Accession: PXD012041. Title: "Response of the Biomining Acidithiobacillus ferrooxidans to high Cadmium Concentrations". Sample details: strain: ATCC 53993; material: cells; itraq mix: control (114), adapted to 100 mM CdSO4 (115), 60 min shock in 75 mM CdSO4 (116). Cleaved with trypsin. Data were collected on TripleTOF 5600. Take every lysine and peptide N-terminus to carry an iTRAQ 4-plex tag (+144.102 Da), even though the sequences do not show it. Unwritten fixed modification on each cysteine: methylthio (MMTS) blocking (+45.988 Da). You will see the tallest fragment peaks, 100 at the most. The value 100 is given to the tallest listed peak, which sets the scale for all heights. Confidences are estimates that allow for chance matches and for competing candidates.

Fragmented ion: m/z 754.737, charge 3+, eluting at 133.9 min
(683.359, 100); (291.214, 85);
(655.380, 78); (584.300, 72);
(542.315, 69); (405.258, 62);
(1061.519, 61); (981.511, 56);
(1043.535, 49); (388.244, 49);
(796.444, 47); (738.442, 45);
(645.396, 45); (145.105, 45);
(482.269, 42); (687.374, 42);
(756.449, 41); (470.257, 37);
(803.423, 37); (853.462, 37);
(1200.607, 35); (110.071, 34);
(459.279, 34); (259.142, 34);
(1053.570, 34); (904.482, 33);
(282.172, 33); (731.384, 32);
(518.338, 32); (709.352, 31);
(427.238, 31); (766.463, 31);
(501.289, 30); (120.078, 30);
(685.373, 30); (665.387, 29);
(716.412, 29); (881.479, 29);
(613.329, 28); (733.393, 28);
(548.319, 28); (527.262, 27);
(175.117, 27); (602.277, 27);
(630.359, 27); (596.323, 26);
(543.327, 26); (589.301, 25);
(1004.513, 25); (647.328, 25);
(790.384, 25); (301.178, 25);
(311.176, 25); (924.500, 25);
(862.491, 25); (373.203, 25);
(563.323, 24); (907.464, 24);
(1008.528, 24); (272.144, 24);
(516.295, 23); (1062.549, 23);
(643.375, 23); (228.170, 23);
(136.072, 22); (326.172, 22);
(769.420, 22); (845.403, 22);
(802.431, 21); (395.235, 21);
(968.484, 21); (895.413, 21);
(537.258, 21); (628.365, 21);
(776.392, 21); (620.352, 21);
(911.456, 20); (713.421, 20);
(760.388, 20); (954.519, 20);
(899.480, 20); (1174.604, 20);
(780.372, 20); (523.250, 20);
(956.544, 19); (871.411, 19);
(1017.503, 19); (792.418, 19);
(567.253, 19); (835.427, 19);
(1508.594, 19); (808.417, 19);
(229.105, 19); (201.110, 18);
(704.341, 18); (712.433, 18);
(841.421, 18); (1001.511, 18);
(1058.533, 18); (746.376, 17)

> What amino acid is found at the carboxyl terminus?
Lysine, symbol K.

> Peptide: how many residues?
A total of 20 residues.

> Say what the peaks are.
* 291.214 = y1 +K
* 405.258 = y2 +N
* 518.338 = y3 +L
* 766.463 = y5 +TF
* 881.479 = y6 +D
* 1053.570 = y8 +TA
* 470.257 = b3 +NNP
* 527.262 = b4 +G
* 584.300 = b5 +G
* 683.359 = b6 +V
* 796.444 = b7 +L
* 853.462 = b8 +G
* 924.500 = b9 +A
* 981.511 = b10 +G
* 907.464 = b9-NH3
* 120.078 = F immonium

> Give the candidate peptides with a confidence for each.
1. NNPGGVLGAGVETADTFLNK - confident